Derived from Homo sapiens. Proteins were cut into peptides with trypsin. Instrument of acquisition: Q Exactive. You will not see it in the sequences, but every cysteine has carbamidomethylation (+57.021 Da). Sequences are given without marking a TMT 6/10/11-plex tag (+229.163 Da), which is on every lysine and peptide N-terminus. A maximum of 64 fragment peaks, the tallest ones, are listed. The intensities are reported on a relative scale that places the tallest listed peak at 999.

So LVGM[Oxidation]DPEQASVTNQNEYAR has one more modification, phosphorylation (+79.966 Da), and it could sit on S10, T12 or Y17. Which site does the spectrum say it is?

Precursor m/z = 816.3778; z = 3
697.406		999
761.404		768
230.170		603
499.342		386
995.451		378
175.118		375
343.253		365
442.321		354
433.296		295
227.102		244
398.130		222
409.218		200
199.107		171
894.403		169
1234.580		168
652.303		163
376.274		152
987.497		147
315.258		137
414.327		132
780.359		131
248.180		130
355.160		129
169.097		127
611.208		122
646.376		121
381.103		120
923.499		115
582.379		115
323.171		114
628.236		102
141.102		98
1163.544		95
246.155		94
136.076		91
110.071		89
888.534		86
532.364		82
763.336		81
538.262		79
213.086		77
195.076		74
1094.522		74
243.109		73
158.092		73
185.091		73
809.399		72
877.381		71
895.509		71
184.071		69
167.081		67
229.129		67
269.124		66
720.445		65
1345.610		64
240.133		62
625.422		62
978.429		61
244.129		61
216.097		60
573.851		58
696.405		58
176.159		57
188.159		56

S10 is the site: LVGM[Oxidation]DPEQAS[Phospho]VTNQNEYAR. S10 accounts for y8 at 995.451 and y9 at 1094.522, which T12 cannot do. Looking at y3 at 409.218, y7 at 894.403 and y8 at 995.451, the match is with S10, not with Y17.

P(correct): 0.99
Fragment assignments:
m/z 136.08: Y immonium
m/z 158.09: y1-NH3
m/z 175.12: y1
m/z 185.09: DP-CO internal
m/z 199.11: PE-CO internal
m/z 213.09: DP internal
m/z 216.10: TN internal
m/z 227.10: PE internal
m/z 229.13: y2-NH3
m/z 230.17: tag ion
m/z 243.11: NQ internal
m/z 246.16: y2
m/z 315.26: a1
m/z 343.25: b1
m/z 355.16: PEQ internal
m/z 409.22: y3
m/z 414.33: a2
m/z 442.32: b2
m/z 499.34: b3
m/z 538.26: y4
m/z 582.38: b4-CH4SO
m/z 646.38: b4
m/z 652.30: y5
m/z 697.41: b5-CH4SO
m/z 761.40: b5
m/z 763.34: y6-NH3
m/z 780.36: y6
m/z 877.38: y7-NH3
m/z 894.40: y7
m/z 923.50: b7-CH4SO
m/z 978.43: y8-NH3
m/z 987.50: b7
m/z 995.45: y8
m/z 1094.52: y9
m/z 1163.54: y10-H3PO4
m/z 1234.58: y11-H3PO4